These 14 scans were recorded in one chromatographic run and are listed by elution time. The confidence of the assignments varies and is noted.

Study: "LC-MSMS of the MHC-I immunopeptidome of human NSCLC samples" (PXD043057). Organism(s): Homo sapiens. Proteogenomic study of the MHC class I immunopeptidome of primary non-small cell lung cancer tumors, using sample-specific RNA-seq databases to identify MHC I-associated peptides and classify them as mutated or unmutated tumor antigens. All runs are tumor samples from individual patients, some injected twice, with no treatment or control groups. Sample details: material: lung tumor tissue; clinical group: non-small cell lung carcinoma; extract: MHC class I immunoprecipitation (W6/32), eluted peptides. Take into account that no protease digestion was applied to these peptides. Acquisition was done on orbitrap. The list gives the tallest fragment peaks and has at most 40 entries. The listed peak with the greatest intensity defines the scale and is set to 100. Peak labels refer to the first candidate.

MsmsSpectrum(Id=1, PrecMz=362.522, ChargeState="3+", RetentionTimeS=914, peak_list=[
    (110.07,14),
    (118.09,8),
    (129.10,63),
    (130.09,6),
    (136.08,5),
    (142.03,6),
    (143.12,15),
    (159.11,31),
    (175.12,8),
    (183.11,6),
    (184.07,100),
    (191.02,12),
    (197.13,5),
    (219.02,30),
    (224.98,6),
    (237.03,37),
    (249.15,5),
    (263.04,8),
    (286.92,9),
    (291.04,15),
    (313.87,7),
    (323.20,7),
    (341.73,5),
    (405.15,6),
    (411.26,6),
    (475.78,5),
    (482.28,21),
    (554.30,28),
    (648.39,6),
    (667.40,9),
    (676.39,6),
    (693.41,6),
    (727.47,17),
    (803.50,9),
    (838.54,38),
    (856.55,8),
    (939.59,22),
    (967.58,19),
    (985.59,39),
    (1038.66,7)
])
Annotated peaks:
110.07  H immonium
159.11  a2+
175.12  y1+
482.28  y4+
667.40  y6+
Rank 1: SVCEGKGLHR (highly likely, 90%)

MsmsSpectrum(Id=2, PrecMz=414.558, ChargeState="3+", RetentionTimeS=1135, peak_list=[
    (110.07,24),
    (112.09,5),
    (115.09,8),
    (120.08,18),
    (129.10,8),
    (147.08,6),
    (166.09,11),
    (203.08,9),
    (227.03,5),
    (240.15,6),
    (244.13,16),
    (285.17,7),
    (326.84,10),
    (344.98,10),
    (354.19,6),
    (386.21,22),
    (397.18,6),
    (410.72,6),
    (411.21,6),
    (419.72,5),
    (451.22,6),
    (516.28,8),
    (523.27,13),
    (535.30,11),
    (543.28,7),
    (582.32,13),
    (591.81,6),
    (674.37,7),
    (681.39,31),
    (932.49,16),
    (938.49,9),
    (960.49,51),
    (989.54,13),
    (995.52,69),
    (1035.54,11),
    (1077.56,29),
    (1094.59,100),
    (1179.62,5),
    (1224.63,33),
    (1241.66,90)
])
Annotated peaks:
110.07  H immonium
112.09  R-NH3 immonium
120.08  F immonium
166.09  y1+
285.17  b2+
354.19  b5++
386.21  a3+
397.18  b3-NH3+
411.21  b6++
535.30  y4+
543.28  y8++
674.37  y5-NH3+
960.49  b7-NH3+
1241.66  p+
Rank 1: RQEHRNRVF (almost certain, 99%)

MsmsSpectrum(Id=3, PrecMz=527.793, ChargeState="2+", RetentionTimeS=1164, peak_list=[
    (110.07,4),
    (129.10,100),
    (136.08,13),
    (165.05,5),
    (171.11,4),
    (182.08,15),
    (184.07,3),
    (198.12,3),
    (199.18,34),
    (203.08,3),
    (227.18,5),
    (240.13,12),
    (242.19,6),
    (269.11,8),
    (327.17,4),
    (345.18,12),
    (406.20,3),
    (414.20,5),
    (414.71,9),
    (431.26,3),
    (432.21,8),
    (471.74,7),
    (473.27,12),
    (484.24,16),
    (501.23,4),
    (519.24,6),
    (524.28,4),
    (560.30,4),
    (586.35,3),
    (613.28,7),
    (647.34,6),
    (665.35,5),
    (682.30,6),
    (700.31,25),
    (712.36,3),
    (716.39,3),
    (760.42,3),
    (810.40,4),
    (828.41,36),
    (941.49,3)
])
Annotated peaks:
136.08  Y immonium
182.08  y1+
199.18  a2+
227.18  b2+
242.19  int. LK
269.11  y2+
327.17  int. KSE-H2O
345.18  int. KSE
406.20  y7-NH3++
414.71  y7++
432.21  int. SEKS
473.27  int. KSEK
484.24  y4+
613.28  y5+
682.30  y6-H2O+
700.31  y6+
810.40  y7-H2O+
828.41  y7+
941.49  y8+
Rank 1: LLKSEKSSY (almost certain, 99%)

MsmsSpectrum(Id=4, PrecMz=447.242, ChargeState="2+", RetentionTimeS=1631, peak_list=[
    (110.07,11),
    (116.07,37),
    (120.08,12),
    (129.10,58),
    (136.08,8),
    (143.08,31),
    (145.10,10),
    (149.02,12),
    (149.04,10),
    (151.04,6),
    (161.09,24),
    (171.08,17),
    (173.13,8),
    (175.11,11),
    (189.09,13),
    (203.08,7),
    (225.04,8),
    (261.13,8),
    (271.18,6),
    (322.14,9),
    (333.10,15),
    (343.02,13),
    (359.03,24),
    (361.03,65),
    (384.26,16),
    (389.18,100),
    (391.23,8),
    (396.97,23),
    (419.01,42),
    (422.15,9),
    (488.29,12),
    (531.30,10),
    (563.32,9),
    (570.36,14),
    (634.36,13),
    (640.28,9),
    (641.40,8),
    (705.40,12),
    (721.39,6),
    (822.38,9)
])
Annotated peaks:
161.09  a2+
171.08  b2-H2O+
175.11  y2+
189.09  b2+
322.14  y3+
563.32  y5+
570.36  y6-CH4SO+
634.36  y6+
641.40  y7-CH4SO+
705.40  y7+
Rank 1: STAAKIM(+15.99)GV (highly likely, 90%)

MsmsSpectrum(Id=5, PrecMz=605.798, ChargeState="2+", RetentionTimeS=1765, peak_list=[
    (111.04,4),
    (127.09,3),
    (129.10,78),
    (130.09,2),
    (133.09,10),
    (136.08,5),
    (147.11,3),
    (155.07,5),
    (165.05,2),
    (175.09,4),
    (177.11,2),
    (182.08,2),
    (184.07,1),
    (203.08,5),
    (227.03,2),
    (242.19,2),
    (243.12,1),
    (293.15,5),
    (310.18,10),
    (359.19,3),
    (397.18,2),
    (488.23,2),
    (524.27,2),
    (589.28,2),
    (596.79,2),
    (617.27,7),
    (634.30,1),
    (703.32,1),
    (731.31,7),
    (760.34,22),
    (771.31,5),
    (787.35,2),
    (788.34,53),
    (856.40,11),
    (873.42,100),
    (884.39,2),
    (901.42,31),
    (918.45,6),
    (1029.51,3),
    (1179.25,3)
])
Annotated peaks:
136.08  Y immonium
175.09  a2+
182.08  y1+
203.08  b2+
293.15  y2-NH3+
310.18  y2+
359.19  b3+
488.23  b4+
589.28  a5+
596.79  p-H2O++
617.27  b5+
703.32  a6+
731.31  b6+
760.34  a7+
771.31  b7-NH3+
788.34  b7+
873.42  a8+
884.39  b8-NH3+
901.42  b8+
1029.51  b9+
Rank 1: AMREENGLKY (almost certain, 99%)

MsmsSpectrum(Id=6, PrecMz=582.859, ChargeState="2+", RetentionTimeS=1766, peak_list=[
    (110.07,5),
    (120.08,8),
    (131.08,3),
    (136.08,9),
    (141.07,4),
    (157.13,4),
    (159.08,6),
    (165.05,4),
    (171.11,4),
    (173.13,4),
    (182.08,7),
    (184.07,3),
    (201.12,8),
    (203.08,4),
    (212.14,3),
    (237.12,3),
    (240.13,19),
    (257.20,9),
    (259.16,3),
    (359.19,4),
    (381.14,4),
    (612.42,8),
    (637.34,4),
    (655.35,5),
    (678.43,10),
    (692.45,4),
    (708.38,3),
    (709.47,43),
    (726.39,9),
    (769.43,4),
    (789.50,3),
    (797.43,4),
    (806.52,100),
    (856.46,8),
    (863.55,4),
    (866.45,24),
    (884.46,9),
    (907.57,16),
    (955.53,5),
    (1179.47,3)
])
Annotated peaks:
131.08  a2+
141.07  b2-H2O+
159.08  b2+
173.13  int. TV-CO
201.12  int. TV
240.13  b3-H2O+
359.19  b4+
612.42  y5+
692.45  y6-NH3+
709.47  y6+
789.50  y7-NH3+
806.52  y7+
907.57  y8+
Rank 1: GTVTPPPRLVK (almost certain, 99%)

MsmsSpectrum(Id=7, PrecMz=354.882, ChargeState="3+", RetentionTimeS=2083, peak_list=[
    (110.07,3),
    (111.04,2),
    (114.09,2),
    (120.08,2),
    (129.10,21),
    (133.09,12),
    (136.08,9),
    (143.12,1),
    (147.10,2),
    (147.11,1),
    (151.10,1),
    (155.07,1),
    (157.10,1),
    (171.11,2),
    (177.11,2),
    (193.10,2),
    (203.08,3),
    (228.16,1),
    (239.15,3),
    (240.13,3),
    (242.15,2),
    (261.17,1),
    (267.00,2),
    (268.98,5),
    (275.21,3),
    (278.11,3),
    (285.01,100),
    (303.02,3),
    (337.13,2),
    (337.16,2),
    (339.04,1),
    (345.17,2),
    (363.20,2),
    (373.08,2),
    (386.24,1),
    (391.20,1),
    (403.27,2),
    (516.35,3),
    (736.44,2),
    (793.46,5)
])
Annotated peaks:
129.10  a2+
136.08  Y immonium
147.11  y1+
157.10  b2+
275.21  y2+
278.11  int. GGY
386.24  y3-NH3+
391.20  int. LGGY
403.27  y3+
516.35  y4+
736.44  y6+
793.46  y7+
Rank 1: GVLGGYIQKK (almost certain, 99%)

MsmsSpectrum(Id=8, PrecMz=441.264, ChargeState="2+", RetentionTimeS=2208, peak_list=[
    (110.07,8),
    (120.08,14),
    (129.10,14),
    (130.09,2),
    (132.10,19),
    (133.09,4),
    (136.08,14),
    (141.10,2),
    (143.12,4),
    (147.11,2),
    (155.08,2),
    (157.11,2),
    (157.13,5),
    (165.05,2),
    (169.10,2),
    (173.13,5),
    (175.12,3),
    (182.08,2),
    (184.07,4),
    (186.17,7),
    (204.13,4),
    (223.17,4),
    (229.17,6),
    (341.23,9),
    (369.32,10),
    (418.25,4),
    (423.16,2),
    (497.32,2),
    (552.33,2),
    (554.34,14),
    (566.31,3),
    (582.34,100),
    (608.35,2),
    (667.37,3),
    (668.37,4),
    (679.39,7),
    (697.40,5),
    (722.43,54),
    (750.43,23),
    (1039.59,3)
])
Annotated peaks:
132.10  y1+
141.10  int. PA-CO
155.08  int. GP
157.13  a2+
169.10  int. PA
341.23  b3+
554.34  a6+
582.34  b6+
679.39  b7+
697.40  y7+
722.43  a8+
750.43  b8+
Rank 1: ALRPSGPAL (almost certain, 99%)

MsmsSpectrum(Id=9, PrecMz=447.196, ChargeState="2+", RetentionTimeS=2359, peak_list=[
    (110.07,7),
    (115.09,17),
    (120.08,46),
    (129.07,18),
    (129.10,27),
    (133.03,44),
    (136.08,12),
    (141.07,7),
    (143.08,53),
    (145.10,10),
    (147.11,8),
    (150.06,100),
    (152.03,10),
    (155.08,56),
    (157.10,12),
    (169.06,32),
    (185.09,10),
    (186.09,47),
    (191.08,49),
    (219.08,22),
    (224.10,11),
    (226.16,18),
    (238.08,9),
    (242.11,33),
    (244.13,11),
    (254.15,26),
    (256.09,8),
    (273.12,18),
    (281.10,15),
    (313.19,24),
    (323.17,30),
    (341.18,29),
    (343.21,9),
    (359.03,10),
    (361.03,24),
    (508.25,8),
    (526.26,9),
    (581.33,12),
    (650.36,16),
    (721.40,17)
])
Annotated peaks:
150.06  y1+
169.06  b2-NH3+
186.09  b2+
224.10  int. SPG-H2O
242.11  int. SPG
244.13  int. GVS
254.15  int. PGV
256.09  b3-NH3+
273.12  b3+
281.10  y2+
341.18  int. SPGV
508.25  b6-H2O+
526.26  b6+
Rank 1: GQSPGVSMM (almost certain, 99%)

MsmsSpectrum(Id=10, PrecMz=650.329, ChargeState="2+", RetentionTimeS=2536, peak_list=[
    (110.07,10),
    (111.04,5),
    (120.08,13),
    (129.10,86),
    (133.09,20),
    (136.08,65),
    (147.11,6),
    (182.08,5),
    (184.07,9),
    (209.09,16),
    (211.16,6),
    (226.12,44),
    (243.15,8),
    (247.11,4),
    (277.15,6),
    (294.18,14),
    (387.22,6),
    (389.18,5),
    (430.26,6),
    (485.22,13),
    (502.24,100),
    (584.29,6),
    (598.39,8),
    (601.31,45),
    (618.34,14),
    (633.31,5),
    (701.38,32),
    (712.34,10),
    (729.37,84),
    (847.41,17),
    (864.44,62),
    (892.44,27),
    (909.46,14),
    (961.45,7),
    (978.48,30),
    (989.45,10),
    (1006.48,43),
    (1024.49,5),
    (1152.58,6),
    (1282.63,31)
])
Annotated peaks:
120.08  F immonium
136.08  Y immonium
243.15  int. NK
277.15  y2-NH3+
294.18  y2+
387.22  b3+
485.22  b4-NH3+
502.24  b4+
584.29  b5-NH3+
601.31  b5+
701.38  a6+
712.34  b6-NH3+
729.37  b6+
864.44  a7+
892.44  b7+
978.48  a8+
989.45  b8-NH3+
1006.48  b8+
Rank 1: RVMDVQYNKF (almost certain, 99%)

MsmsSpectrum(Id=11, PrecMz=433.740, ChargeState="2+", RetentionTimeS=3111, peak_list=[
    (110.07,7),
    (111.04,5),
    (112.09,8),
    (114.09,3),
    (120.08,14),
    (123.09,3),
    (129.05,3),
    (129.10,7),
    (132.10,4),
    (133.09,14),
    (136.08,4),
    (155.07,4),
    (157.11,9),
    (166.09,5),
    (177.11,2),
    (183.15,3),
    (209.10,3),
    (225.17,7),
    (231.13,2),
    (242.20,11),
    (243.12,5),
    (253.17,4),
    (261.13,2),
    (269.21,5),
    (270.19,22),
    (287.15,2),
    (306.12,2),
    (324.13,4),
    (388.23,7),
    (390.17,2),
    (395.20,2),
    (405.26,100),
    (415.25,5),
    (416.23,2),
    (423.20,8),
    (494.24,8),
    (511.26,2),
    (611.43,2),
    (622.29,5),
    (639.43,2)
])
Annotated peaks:
110.07  H immonium
114.09  y1-H2O+
132.10  y1+
209.10  b2+
306.12  b3-H2O+
324.13  b3+
395.20  a4+
423.20  b4+
494.24  b5+
622.29  b6+
Rank 1: HADVAQLL (highly likely, 90%)

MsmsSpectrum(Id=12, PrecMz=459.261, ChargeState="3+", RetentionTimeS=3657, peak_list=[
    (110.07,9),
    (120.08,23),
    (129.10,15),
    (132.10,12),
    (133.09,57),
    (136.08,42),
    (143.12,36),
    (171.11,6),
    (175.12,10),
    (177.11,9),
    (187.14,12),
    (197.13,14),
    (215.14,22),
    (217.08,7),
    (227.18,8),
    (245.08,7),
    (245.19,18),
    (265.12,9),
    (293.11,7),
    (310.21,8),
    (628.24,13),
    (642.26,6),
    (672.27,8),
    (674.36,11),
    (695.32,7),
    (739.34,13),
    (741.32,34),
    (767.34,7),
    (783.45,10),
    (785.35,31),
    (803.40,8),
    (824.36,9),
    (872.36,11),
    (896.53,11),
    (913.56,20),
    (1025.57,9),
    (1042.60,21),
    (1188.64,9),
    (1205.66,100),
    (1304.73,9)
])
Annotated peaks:
136.08  Y immonium
143.12  a2+
171.11  b2+
175.12  y1+
227.18  int. IL
265.12  int. YE-CO
293.11  int. YE
783.45  y6-NH3+
896.53  y7-NH3+
913.56  y7+
1025.57  y8-NH3+
1042.60  y8+
1188.64  y9-NH3+
1205.66  y9+
1304.73  y10+
Rank 1: AVYELERILNR (almost certain, 99%)

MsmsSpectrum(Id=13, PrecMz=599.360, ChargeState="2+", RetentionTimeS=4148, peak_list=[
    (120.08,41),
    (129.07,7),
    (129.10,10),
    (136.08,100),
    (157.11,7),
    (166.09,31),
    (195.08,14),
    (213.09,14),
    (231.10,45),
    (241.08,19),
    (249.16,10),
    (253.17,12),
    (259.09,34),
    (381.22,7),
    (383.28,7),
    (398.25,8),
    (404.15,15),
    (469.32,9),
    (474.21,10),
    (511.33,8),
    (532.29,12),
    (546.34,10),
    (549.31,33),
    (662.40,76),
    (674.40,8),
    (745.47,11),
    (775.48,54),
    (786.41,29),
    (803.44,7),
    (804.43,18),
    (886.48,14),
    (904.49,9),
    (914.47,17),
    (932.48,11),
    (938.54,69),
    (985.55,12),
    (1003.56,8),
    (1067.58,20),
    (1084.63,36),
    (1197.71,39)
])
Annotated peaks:
474.21  b4+
1197.71  p+
Rank 1: RVCDIILPRL (about even, 45%); or something else (about even, 55%)
Looks chimeric with: EEYLLRQVF, charge 2, m/z 598.82; its peaks: y1+ 166.09, b2+ 259.09, y4+ 549.31, y5+ 662.40, y6+ 775.48, b6+ 804.43, b7+ 932.48, y7+ 938.54, y8+ 1067.58

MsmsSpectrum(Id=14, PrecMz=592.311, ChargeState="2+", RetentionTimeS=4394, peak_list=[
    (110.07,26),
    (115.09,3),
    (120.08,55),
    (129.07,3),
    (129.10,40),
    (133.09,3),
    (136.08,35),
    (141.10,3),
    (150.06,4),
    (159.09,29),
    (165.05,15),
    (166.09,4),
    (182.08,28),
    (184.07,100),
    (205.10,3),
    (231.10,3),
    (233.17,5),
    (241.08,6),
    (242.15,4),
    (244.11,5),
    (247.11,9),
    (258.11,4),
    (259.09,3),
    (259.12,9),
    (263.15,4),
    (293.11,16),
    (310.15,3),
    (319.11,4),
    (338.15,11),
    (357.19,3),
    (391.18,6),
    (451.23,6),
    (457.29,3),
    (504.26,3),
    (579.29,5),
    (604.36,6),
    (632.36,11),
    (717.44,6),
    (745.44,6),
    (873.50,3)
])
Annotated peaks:
120.08  F immonium
136.08  Y immonium
159.09  W immonium
182.08  y1+
293.11  y2-H2O+
357.19  int. LGW
391.18  int. GWF
504.26  int. LGWF
604.36  a5+
632.36  b5+
717.44  a6+
745.44  b6+
873.50  b7+
Rank 1: KLGWFIQEY (almost certain, 99%)